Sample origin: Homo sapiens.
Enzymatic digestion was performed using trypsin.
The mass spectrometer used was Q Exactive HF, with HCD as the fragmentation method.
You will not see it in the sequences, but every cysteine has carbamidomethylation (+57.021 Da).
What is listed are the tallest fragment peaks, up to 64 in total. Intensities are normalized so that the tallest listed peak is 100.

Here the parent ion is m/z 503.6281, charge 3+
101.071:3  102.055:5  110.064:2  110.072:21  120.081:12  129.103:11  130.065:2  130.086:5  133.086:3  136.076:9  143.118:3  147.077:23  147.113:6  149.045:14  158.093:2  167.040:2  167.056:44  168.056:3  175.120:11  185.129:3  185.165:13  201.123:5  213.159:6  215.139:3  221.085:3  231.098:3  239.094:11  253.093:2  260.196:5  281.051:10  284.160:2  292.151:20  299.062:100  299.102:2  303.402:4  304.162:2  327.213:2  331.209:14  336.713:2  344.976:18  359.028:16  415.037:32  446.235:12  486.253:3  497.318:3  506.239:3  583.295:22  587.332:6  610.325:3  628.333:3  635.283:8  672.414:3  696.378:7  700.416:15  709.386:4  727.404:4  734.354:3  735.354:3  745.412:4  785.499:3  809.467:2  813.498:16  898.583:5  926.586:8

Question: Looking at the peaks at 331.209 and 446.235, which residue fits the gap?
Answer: The gap is 115.026, which matches aspartate (D), residue mass 115.027.

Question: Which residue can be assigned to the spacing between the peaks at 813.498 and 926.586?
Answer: Taking the difference yields 113.088, in agreement with leucine or isoleucine (L/I), residue mass 113.084.

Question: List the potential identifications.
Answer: GLRPYLLIHDGVR, probability 99%

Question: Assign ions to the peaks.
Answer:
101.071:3[none]  102.055:5[none]  110.064:2[none]  110.072:21[H immonium]  120.081:12[none]  129.103:11[none]  130.065:2[none]  130.086:5[none]  133.086:3[none]  136.076:9[Y immonium]  143.118:3[a2]  147.077:23[none]  147.113:6[none]  149.045:14[none]  158.093:2[y1-NH3]  167.040:2[none]  167.056:44[none]  168.056:3[none]  175.120:11[y1]  185.129:3[none]  185.165:13[none]  201.123:5[none]  213.159:6[none]  215.139:3[none]  221.085:3[none]  231.098:3[none]  239.094:11[none]  253.093:2[none]  260.196:5[none]  281.051:10[none]  284.160:2[none]  292.151:20[y5++]  299.062:100[none]  299.102:2[none]  303.402:4[none]  304.162:2[none]  327.213:2[b3]  331.209:14[y3]  336.713:2[none]  344.976:18[none]  359.028:16[none]  415.037:32[none]  446.235:12[y4]  486.253:3[none]  497.318:3[none]  506.239:3[none]  583.295:22[y5]  587.332:6[b5]  610.325:3[none]  628.333:3[none]  635.283:8[none]  672.414:3[none]  696.378:7[y6]  700.416:15[b6]  709.386:4[none]  727.404:4[none]  734.354:3[none]  735.354:3[none]  745.412:4[none]  785.499:3[a7]  809.467:2[y7]  813.498:16[b7]  898.583:5[a8]  926.586:8[b8]

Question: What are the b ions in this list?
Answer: b3, b5, b6, b7 and b8.

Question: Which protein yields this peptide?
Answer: Phospholysine phosphohistidine inorganic pyrophosphate phosphatase (LHPP, Q9H008), residues 95 to 107.

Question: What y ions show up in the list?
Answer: y1, y3, y4, y5, y6 and y7.